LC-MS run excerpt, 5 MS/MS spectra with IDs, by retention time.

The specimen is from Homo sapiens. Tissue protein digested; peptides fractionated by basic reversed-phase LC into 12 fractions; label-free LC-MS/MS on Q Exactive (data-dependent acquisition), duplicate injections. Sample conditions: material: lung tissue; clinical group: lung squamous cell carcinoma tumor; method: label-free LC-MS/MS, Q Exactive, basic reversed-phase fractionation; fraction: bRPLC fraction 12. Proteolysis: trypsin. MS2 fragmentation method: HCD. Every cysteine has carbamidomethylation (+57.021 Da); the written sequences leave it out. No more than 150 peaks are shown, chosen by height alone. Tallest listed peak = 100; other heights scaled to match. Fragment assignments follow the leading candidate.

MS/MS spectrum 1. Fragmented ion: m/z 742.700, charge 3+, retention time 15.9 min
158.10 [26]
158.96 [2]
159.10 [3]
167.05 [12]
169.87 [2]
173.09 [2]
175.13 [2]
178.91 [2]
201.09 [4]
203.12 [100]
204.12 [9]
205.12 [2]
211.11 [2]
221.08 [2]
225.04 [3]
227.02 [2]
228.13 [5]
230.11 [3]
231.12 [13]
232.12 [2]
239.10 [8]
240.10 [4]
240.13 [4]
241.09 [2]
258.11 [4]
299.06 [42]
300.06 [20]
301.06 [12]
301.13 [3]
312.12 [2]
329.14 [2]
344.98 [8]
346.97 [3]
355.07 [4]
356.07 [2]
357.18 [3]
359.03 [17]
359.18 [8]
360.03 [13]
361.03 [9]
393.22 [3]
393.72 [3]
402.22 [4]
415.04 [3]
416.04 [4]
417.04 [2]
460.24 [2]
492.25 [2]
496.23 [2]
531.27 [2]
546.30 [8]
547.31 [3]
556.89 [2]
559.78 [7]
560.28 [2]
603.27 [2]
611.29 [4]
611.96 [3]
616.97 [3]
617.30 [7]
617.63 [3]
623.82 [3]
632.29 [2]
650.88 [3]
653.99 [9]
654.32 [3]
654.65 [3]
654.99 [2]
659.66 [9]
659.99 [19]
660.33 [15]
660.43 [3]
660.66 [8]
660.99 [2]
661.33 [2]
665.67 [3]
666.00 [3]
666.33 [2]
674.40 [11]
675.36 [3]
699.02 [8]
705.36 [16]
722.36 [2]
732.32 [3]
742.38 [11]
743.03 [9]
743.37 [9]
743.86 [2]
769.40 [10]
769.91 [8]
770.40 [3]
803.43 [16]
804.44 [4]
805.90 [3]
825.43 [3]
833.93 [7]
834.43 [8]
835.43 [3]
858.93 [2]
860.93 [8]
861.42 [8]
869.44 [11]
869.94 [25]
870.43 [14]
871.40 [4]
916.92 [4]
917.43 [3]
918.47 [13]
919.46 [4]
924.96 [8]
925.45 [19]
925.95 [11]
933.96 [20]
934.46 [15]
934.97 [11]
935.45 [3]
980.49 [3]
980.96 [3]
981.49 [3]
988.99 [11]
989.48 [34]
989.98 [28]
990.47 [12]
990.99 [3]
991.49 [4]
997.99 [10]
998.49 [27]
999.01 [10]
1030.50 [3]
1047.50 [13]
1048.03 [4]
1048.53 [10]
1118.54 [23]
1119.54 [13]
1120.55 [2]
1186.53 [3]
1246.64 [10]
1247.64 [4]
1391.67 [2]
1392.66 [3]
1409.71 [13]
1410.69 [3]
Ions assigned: 546.30: y4 | 674.40: y5 | 803.43: y6 | 402.22: y6²⁺ | 918.47: y7 | 1047.50: y8 | 1118.54: y9 | 559.78: y9²⁺ | 1246.64: y10 | 623.82: y10²⁺ | 1409.71: y11 | 705.36: y11²⁺ | 769.40: y12²⁺ | 833.93: y13²⁺ | 869.44: y14²⁺ | 933.96: y15²⁺ | 997.99: y16²⁺ | 665.67: y16³⁺ | 231.12: b2 | 359.18: b3 | 393.22: y6-H2O²⁺ | 1392.66: y11-NH3 | 860.93: y14-NH3²⁺ | 924.96: y15-H2O²⁺ | 925.45: y15-NH3²⁺ | 988.99: y16-H2O²⁺ | 989.48: y16-NH3²⁺ | 203.12: a2 | 173.09: internal EA-CO | 201.09: internal EA | 228.13: internal VQ | 230.11: internal QE-CO | 240.10: internal QE-H2O | 258.11: internal QE | 329.14: internal QEA | 357.18: internal VQE | 492.25: internal AEKY | 204.12: a2 isotope | 232.12: b2 isotope | 393.72: y6-H2O²⁺ isotope | 560.28: y9²⁺ isotope | 666.00: y16³⁺ isotope | 666.33: y16³⁺ 2nd isotope | 769.91: y12²⁺ isotope | 804.44: y6 isotope | 834.43: y13²⁺ isotope | 869.94: y14²⁺ isotope | 925.95: y15-NH3²⁺ isotope | 934.46: y15²⁺ isotope | 989.98: y16-NH3²⁺ isotope | 998.49: y16²⁺ isotope | 1119.54: y9 isotope | 1120.55: y9 2nd isotope | 1247.64: y10 isotope
Ranking:
  MVQEAEKYKAEDEKQRDK picked at isotope +1 (probable, 90%)
Modified residues: none | Theoretical neutral mass: 2224.0794 Da | Explained intensity: 54% | Organism: Homo sapiens | Neutral mass: 2225.078 Da (M+1 peak)

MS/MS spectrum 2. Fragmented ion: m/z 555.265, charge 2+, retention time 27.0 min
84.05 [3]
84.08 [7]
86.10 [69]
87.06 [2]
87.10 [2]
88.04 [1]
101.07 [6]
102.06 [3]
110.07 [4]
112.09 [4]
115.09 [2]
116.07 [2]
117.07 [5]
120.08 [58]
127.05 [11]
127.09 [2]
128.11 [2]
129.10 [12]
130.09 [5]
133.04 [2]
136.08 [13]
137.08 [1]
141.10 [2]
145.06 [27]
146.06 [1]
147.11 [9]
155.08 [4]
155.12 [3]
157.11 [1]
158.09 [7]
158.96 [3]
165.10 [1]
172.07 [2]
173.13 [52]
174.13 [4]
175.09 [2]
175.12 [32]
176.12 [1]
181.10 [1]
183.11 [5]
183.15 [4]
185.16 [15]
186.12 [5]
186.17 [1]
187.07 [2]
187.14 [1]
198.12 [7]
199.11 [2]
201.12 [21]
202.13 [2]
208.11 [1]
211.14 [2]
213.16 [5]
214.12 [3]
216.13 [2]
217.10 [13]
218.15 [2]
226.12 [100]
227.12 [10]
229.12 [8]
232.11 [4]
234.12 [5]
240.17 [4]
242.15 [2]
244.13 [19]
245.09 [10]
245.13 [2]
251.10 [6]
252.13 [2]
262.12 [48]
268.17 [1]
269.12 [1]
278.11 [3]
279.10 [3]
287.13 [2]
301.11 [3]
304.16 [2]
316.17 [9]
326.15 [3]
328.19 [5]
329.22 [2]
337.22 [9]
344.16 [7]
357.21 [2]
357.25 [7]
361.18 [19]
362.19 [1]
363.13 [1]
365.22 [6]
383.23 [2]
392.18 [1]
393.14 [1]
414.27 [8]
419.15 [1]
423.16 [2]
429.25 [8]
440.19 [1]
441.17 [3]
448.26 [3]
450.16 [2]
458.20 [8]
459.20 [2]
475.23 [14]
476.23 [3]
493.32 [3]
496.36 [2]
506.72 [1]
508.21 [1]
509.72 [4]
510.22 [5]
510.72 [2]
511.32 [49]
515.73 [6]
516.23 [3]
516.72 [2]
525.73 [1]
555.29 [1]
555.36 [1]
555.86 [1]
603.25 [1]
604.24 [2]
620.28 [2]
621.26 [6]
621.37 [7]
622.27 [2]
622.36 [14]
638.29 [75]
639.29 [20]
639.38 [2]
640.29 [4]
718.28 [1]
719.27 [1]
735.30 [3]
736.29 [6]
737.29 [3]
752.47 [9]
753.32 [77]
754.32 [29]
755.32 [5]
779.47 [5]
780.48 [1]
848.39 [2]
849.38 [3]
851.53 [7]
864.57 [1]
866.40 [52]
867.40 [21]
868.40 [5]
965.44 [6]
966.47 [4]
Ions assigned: 175.12: y1 | 304.16: y2 | 361.18: y3 | 475.23: y4 | 638.29: y5 | 753.32: y6 | 866.40: y7 | 145.06: b1 | 244.13: b2 | 357.21: b3 | 157.11: y1-H2O | 158.09: y1-NH3 | 287.13: y2-NH3 | 344.16: y3-NH3 | 458.20: y4-NH3 | 620.28: y5-H2O | 621.26: y5-NH3 | 735.30: y6-H2O | 736.29: y6-NH3 | 848.39: y7-H2O | 849.38: y7-NH3 | 226.12: b2-H2O | 117.07: a1 | 216.13: a2 | 329.22: a3 | 172.07: internal NG | 185.16: internal VI-CO | 187.07: internal GE | 201.12: internal ID-CO | 213.16: internal VI | 229.12: internal ID | 251.10: internal DY-CO | 278.11: internal YN | 279.10: internal DY | 301.11: internal NGE | 328.19: internal VID | 392.18: internal IDY | 393.14: internal DYN | 450.16: internal DYNG | 84.05: immonium E-H2O | 86.10: immonium L/I | 87.06: immonium N | 88.04: immonium D | 102.06: immonium E | 112.09: immonium R-NH3 | 136.08: immonium Y | 87.10: immonium L/I isotope | 137.08: immonium Y isotope | 146.06: b1 isotope | 176.12: y1 isotope | 186.17: internal VI-CO isotope | 202.13: internal ID-CO isotope | 227.12: b2-H2O isotope | 245.13: b2 isotope | 362.19: y3 isotope | 459.20: y4-NH3 isotope | 476.23: y4 isotope | 622.27: y5-NH3 isotope | 639.29: y5 isotope | 640.29: y5 2nd isotope | 737.29: y6-NH3 isotope | 754.32: y6 isotope | 755.32: y6 2nd isotope | 867.40: y7 isotope | 868.40: y7 2nd isotope
Ranking:
  (+43.01)-TVIDYNGER (confident, 99%)
Modified residues: carbamylation on the N-terminus | Theoretical neutral mass: 1108.5149 Da | Explained intensity: 59% | Organism: Homo sapiens | Neutral mass: 1108.515 Da

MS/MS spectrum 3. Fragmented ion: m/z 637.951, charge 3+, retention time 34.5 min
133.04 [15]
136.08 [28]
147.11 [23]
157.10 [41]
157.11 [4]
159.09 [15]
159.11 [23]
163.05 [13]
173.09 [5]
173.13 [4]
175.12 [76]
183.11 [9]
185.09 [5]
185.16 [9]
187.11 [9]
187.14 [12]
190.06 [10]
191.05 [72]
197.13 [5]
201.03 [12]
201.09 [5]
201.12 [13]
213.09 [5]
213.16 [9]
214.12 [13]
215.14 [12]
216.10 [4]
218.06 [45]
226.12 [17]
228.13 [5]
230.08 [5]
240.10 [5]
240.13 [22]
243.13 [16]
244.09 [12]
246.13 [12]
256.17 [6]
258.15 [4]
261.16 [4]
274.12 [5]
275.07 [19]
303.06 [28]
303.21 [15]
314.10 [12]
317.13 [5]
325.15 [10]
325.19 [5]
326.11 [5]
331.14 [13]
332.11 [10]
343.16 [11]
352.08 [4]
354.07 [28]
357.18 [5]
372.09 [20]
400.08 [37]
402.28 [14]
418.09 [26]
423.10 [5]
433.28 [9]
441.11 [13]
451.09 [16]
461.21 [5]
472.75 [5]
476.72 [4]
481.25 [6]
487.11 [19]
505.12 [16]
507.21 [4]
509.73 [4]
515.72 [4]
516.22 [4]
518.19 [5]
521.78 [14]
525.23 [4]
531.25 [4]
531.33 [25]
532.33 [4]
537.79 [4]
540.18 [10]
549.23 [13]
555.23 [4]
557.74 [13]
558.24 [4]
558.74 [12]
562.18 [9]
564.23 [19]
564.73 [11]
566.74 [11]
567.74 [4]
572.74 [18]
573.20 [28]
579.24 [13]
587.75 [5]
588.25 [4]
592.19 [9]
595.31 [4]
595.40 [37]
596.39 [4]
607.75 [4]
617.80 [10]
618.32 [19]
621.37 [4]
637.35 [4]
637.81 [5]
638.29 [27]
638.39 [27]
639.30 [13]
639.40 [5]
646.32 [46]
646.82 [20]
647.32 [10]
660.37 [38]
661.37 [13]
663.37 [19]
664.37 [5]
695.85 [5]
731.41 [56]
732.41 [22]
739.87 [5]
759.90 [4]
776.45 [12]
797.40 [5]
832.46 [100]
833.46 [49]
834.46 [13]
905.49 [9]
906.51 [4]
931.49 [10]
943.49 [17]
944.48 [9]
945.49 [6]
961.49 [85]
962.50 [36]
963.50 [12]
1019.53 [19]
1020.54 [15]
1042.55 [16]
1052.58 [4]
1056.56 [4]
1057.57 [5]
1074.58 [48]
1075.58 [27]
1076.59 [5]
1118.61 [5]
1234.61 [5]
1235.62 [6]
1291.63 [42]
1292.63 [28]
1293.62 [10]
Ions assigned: 175.12: y1 | 303.21: y2 | 402.28: y3 | 531.33: y4 | 660.37: y5 | 731.41: y6 | 832.46: y7 | 961.49: y8 | 481.25: y8²⁺ | 1074.58: y9 | 537.79: y9²⁺ | 1234.61: y10 | 617.80: y10²⁺ | 1291.63: y11 | 646.32: y11²⁺ | 695.85: y12²⁺ | 191.05: b1 | 157.11: y1-H2O | 943.49: y8-H2O | 163.05: a1 | 314.10: internal EDS-H2O | 317.13: internal VGC | 331.14: internal GCL | 332.11: internal EDS | 133.04: immonium C(cam) | 532.33: y4 isotope | 646.82: y11²⁺ isotope | 647.32: y11²⁺ 2nd isotope | 661.37: y5 isotope | 732.41: y6 isotope | 833.46: y7 isotope | 834.46: y7 2nd isotope | 944.48: y8-H2O isotope | 945.49: y8-H2O 2nd isotope | 962.50: y8 isotope | 963.50: y8 2nd isotope | 1075.58: y9 isotope | 1076.59: y9 2nd isotope | 1235.62: y10 isotope | 1292.63: y11 isotope | 1293.62: y11 2nd isotope
Ranking:
  (+43.01)-M(+15.99)EDSVGCLETAEEVKR (confident, 99%)
Modified residues: carbamylation on the N-terminus and oxidation on M1 | Theoretical neutral mass: 1910.8350 Da | Explained intensity: 45% | Organism: Homo sapiens | Neutral mass: 1910.831 Da

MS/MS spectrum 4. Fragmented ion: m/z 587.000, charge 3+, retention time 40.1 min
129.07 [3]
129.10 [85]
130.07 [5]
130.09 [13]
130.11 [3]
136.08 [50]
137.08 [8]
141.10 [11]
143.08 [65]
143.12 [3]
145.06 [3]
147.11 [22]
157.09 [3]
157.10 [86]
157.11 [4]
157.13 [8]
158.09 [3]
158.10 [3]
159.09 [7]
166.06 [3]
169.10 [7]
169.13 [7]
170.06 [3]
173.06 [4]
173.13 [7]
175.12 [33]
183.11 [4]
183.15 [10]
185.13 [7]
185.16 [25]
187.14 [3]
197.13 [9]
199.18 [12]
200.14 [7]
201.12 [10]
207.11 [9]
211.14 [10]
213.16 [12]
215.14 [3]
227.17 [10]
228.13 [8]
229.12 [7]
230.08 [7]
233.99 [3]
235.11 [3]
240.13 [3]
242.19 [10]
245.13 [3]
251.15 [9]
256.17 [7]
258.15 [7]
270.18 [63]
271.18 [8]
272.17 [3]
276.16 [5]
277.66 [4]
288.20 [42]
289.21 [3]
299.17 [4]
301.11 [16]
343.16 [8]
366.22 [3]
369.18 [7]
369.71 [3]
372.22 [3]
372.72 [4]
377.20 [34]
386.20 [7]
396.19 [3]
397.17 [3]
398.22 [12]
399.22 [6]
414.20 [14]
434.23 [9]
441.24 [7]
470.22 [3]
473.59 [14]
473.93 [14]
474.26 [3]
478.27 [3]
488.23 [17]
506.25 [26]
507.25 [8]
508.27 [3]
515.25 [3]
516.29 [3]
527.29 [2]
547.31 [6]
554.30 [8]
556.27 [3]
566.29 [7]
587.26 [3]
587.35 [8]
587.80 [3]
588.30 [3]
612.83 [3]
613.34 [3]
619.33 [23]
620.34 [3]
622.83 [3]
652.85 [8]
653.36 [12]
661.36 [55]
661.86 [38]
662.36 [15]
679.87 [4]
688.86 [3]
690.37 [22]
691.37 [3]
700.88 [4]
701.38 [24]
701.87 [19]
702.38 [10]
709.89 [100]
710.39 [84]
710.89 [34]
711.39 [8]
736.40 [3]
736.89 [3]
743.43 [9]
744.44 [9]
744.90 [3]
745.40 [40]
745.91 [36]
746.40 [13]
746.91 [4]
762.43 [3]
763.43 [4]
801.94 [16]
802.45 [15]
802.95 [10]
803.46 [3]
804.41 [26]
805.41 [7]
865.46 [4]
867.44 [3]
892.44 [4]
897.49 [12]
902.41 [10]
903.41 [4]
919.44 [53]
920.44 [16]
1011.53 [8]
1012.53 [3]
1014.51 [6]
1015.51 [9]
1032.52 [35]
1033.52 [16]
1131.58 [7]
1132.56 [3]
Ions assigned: 175.12: y1 | 288.20: y2 | 554.30: y4 | 277.66: y4²⁺ | 897.49: y7 | 1011.53: y8 | 612.83: y10²⁺ | 661.36: y11²⁺ | 709.89: y12²⁺ | 473.59: y12³⁺ | 745.40: y13²⁺ | 801.94: y14²⁺ | 157.10: b1 | 270.18: b2 | 736.40: b13²⁺ | 157.11: y1-H2O | 158.09: y1-NH3 | 652.85: y11-NH3²⁺ | 700.88: y12-H2O²⁺ | 701.38: y12-NH3²⁺ | 736.89: y13-NH3²⁺ | 366.22: b7-NH3²⁺ | 129.10: a1 | 242.19: a2 | 141.10: internal AP-CO | 157.13: internal LA-CO | 169.10: internal AP | 185.13: internal LA | 245.13: internal PF | 619.33: internal PPGRNP | 130.11: a1 isotope | 271.18: b2 isotope | 289.21: y2 isotope | 473.93: y12³⁺ isotope | 474.26: y12³⁺ 2nd isotope | 613.34: y10²⁺ isotope | 661.86: y11²⁺ isotope | 662.36: y11²⁺ 2nd isotope | 710.39: y12²⁺ isotope | 710.89: y12²⁺ 2nd isotope | 711.39: y12²⁺ 3rd isotope | 745.91: y13²⁺ isotope | 746.40: y13²⁺ 2nd isotope | 746.91: y13²⁺ 3rd isotope | 802.45: y14²⁺ isotope | 802.95: y14²⁺ 2nd isotope | 803.46: y14²⁺ 3rd isotope | 1012.53: y8 isotope
Ranking:
  (+43.01)-LLAPPGRNPFVHELR (confident, 98%)
Modified residues: carbamylation on the N-terminus | Theoretical neutral mass: 1757.9689 Da | Explained intensity: 51% | Organism: Homo sapiens | Neutral mass: 1757.978 Da

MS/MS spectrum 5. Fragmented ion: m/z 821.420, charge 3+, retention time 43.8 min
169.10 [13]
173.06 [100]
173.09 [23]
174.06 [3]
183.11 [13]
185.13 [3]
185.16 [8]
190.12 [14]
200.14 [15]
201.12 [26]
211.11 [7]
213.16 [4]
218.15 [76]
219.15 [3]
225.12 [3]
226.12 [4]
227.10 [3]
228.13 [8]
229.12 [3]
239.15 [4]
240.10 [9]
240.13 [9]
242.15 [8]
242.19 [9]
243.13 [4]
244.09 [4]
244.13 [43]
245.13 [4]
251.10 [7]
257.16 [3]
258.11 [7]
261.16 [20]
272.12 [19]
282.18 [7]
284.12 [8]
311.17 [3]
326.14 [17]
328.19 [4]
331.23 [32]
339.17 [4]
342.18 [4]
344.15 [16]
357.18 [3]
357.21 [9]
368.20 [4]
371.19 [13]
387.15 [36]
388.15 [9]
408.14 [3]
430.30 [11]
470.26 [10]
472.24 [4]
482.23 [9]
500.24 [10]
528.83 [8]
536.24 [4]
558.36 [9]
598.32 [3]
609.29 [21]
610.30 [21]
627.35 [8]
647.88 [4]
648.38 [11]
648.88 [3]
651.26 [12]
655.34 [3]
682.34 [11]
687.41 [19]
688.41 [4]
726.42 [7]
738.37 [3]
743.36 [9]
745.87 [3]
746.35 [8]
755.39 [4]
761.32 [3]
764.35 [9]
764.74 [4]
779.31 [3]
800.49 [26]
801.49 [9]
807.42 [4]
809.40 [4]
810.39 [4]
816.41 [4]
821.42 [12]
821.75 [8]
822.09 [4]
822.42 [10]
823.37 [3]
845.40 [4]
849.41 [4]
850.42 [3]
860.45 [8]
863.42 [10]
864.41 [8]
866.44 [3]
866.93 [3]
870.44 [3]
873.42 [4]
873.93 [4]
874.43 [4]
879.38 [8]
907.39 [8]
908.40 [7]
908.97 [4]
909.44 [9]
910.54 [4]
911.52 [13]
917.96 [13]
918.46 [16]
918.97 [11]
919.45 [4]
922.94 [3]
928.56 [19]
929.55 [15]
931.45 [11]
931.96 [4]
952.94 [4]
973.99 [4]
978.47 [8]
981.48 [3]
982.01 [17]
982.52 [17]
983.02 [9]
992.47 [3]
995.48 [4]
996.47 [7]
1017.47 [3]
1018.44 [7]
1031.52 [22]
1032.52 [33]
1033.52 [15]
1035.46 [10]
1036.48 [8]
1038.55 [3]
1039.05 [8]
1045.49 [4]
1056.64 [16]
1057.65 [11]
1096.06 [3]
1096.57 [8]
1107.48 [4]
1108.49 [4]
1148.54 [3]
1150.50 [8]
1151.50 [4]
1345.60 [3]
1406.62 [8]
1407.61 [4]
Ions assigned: 218.15: y2 | 331.23: y3 | 430.30: y4 | 558.36: y5 | 687.41: y6 | 800.49: y7 | 928.56: y8 | 1056.64: y9 | 528.83: y9²⁺ | 860.45: y14²⁺ | 917.96: y15²⁺ | 982.01: y16²⁺ | 1038.55: y17²⁺ | 1096.06: y18²⁺ | 173.06: b1 | 272.12: b2 | 387.15: b3 | 500.24: b4 | 743.36: b6 | 1035.46: b8 | 1150.50: b9 | 1406.62: b11 | 952.94: b15²⁺ | 200.14: y2-H2O | 201.12: y2-NH3 | 910.54: y8-H2O | 911.52: y8-NH3 | 647.88: y11-H2O²⁺ | 648.38: y11-NH3²⁺ | 908.97: y15-H2O²⁺ | 909.44: y15-NH3²⁺ | 482.23: b4-H2O | 1018.44: b8-NH3 | 823.37: b13-NH3²⁺ | 244.13: a2 | 472.24: a4 | 821.42: parent³⁺ | 185.13: internal IA | 185.16: internal VI-CO | 213.16: internal VI | 225.12: internal LE-H2O | 228.13: internal QV | 229.12: internal DL | 240.10: internal EQ-H2O | 242.15: internal QL | 242.19: internal LK | 243.13: internal LE | 244.09: internal DQ | 257.16: internal QK | 258.11: internal EQ | 328.19: internal VDL | 339.17: internal EQV-H2O | 357.18: internal EQV | 357.21: internal DLK | 371.19: internal QLE | 408.14: internal DYE | 470.26: internal LEQV | 536.24: internal KDYE | 174.06: b1 isotope | 219.15: y2 isotope | 245.13: a2 isotope | 388.15: b3 isotope | 648.88: y11-NH3²⁺ isotope | 688.41: y6 isotope | 801.49: y7 isotope | 821.75: parent³⁺ isotope | 822.09: parent³⁺ 2nd isotope | 918.46: y15²⁺ isotope | 918.97: y15²⁺ 2nd isotope | 929.55: y8 isotope | 982.52: y16²⁺ isotope | 983.02: y16²⁺ 2nd isotope | 1039.05: y17²⁺ isotope | 1057.65: y9 isotope | 1151.50: b9 isotope | 1407.61: b11 isotope
Ranking:
  (+43.01)-EVDLKDYEDQQKQLEQVIAK (confident, 99%)
Modified residues: carbamylation on the N-terminus | Theoretical neutral mass: 2461.2336 Da | Explained intensity: 62% | Organism: Homo sapiens | Neutral mass: 2461.238 Da